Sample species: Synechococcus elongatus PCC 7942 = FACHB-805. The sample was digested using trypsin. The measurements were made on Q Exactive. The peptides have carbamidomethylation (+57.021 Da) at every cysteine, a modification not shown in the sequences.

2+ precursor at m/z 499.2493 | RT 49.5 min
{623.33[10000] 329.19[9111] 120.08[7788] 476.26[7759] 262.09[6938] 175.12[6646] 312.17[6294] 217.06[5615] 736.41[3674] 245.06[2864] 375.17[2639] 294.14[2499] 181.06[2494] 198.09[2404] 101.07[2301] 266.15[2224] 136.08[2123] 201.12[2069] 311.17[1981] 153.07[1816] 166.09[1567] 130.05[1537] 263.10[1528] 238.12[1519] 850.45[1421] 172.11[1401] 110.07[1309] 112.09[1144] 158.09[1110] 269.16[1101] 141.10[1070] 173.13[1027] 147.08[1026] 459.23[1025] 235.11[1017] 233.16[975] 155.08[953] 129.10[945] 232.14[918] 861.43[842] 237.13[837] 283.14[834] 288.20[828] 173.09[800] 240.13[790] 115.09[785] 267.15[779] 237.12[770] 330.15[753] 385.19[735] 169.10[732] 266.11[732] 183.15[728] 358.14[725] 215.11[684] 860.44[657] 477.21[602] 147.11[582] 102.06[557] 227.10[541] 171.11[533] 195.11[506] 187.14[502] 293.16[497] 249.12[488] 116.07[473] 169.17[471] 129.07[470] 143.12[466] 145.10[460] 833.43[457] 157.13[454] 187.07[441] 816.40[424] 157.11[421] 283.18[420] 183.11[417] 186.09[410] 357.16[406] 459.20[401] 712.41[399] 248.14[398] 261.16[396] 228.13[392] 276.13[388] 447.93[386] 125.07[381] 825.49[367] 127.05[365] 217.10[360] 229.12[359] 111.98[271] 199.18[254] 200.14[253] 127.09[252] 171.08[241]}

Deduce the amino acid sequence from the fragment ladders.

The neutral mass calculated from the precursor m/z 499.2493 and charge 2+ is 996.484 Da.

Starting from water plus a proton (19.018), the y series reads from the C-terminus:
y1 175.12: +156.10 = R
y2 232.14: +57.02 = G
y3 329.19: +97.05 = P
y4 476.26: +147.07 = F
y5 623.33: +147.07 = F
y6 736.41: +113.08 = L/I
y7 850.45: +114.04 = N
Between the last y ion and the whole peptide (MH+): 147.04 = M(+15.99)

Reading the b ions from the N-terminus, with a proton (1.007) as the start:
b2 262.09: +261.08 = possibly C(+57.02) + T, or M(+15.99) + N (order not shown)
b3 375.17: +113.08 = L/I

The sequence assigned to this spectrum is M[+15.9949]NLFFPGR, and its computed mass is 996.485 Da. The ladders do not distinguish L from I.

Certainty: 0.99
Labelled peaks: R-NH3 immonium 112.09, F immonium 120.08, internal-PG-CO 127.09, internal-PG 155.08, y(1)-H2O 157.11, y(1)-NH3 158.09, y(1) 175.12, b(2)-CH4SO 198.09, internal-NL-CO 200.14, y(2)-NH3 215.11, internal-NL 228.13, y(2) 232.14, internal-LF-CO 233.16, b(2)-NH3 245.06, internal-LF 261.16, b(2) 262.09, b(3)-CH4SO 311.17, y(5)^2 312.17, y(3) 329.19, b(3)-H2O 357.16, b(3)-NH3 358.14, b(3) 375.17, y(4)-NH3 459.23, y(4) 476.26, y(5) 623.33, y(6) 736.41, y(7)-NH3 833.43, y(7) 850.45